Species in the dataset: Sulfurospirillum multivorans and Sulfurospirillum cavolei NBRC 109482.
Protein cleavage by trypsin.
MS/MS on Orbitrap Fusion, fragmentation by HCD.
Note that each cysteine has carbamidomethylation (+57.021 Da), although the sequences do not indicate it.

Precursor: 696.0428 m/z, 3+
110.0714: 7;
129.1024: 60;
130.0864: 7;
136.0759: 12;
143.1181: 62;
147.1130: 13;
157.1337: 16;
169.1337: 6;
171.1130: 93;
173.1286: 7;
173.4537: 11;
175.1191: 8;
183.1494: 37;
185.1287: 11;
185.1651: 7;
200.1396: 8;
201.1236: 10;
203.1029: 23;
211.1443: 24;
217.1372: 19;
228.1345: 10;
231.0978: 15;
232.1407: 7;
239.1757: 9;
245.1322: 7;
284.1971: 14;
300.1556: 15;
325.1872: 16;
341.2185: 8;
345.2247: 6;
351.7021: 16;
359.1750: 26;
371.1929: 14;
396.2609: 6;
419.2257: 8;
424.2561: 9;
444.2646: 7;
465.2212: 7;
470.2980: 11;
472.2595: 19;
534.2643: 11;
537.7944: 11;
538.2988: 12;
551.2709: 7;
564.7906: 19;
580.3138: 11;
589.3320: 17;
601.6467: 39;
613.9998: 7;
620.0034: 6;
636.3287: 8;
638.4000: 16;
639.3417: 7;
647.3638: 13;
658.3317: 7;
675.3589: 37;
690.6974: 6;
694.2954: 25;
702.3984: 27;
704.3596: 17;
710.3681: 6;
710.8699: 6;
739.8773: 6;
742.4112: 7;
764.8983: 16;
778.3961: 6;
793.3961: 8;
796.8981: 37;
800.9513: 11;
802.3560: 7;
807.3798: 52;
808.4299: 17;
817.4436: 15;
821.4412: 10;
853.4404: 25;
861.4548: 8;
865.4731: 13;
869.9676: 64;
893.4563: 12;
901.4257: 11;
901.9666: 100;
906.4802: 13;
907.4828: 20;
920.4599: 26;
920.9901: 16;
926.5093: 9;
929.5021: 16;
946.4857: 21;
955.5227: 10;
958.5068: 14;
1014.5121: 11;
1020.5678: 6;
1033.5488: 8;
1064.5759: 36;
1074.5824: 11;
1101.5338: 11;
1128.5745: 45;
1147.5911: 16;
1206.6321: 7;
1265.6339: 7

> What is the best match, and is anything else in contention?
AVLPLNVNHPEAEPM[+15.9949]IIGR
Posterior probability: 99%

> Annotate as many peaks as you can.
mz,ion
110.0714,imm H
143.1181,a2
171.1130,b2
175.1191,y1
232.1407,y2
284.1971,b3
325.1872,int PLN
345.2247,y3
351.7021,y6++
424.2561,int PLNV
465.2212,int NVNH
538.2988,int PLNVN
564.7906,y10++
601.6467,y16+++
638.4000,y6-CH4SO
639.3417,y17+++
675.3589,int PLNVNH
702.3984,y6
739.8773,y13++
764.8983,y14-CH4SO++
796.8981,y14++
821.4412,y15-CH4SO++
853.4404,y15++
869.9676,y16-CH4SO++
893.4563,y16-NH3++
901.9666,y16++
926.5093,y17-CH4SO++
958.5068,y17++
1064.5759,y10-CH4SO
1128.5745,y10
1265.6339,y11
Likely interfering peptide: TEQEAKDVIKELDGLSGQK (3+, m/z 696.70): y1 147.1130, b2 231.0978, y4 419.2257, y6 589.3320, y7 704.3596, b7 802.3560, y8 817.4436, b8 901.4257, y9 946.4857, b9 1014.5121, y10 1074.5824